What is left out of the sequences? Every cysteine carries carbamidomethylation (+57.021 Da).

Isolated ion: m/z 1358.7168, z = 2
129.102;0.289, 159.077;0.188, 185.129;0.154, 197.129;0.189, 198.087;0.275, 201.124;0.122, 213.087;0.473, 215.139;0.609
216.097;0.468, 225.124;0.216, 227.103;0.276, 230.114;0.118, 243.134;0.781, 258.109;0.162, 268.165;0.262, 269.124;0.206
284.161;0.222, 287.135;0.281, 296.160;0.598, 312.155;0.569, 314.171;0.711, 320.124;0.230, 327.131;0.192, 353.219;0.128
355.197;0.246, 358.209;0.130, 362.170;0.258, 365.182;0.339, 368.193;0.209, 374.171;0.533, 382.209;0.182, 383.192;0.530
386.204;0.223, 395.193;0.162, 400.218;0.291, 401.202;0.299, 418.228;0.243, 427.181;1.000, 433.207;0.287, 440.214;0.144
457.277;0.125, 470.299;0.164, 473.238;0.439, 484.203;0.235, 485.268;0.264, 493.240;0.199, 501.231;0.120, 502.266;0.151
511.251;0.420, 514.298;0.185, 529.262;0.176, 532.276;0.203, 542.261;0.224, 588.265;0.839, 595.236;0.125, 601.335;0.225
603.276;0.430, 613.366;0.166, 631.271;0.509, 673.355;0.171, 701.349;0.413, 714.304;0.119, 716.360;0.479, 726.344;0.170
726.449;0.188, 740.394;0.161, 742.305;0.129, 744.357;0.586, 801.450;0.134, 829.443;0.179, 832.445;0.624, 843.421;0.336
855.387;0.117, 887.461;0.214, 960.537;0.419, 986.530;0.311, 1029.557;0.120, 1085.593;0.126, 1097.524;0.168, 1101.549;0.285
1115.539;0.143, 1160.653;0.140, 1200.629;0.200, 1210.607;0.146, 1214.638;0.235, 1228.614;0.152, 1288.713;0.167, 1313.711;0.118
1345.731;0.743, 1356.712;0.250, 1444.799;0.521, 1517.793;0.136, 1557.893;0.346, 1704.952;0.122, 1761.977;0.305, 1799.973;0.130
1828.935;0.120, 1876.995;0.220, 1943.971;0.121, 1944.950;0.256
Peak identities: y7 = 832.445; y8 +K = 960.537; y10 +SL = 1160.653; y12 +GA = 1288.713; y13 +G = 1345.731; y14 +V = 1444.799; y15 +L = 1557.893; y16 +F = 1704.952; y17 +G = 1761.977; y18 +D = 1876.995; b2 +EL = 243.134; b3 +A = 314.171; b4 +S = 401.202; b5 +Q = 529.262; b2-H2O = 225.124; b3-H2O = 296.160; b4-H2O = 383.192; b5-H2O = 511.251; a2 = 215.139; int. GAS-H2O = 198.087; int. GAS = 216.097; int. ASQ-H2O = 269.124; int. ASQ = 287.135; int. PDV = 312.155; int. DGF = 320.124; int. KPE = 355.197; int. FVD = 362.170; int. PEF = 374.171; int. LASQ = 400.218; int. PDVD = 427.181; int. DGFL = 433.207; int. QPDV = 440.214; int. PEFV = 473.238; int. PDVDG = 484.203; int. KPEF = 502.266; int. PEFVD = 588.265; int. PDVDGF = 631.271; int. PEFVDI = 701.349
Candidate: ELASQPDVDGFLVGGASLKPEFVDII
Reliability: firm, 99%
Bond coverage: 14 of 25
Protein: Triosephosphate isomerase (TPI1, P60174)
Residues: 220-245
Observed mass: 2715.419 Da
Order taken from the database: E1-L2, P6-V8, G15-A16, S17-L18, P20-I26

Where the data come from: This one is from Homo sapiens. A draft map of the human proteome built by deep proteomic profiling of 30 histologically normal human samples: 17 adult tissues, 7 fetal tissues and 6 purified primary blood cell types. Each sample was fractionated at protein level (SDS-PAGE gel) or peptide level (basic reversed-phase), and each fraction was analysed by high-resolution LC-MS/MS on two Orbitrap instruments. Sample conditions: clinical group: histologically normal; time: adult; material: natural killer cells; extract: basic reversed-phase peptide fractionation; method: basic reversed-phase fractionation, LTQ Orbitrap Elite; fraction: 15. These are HCD spectra.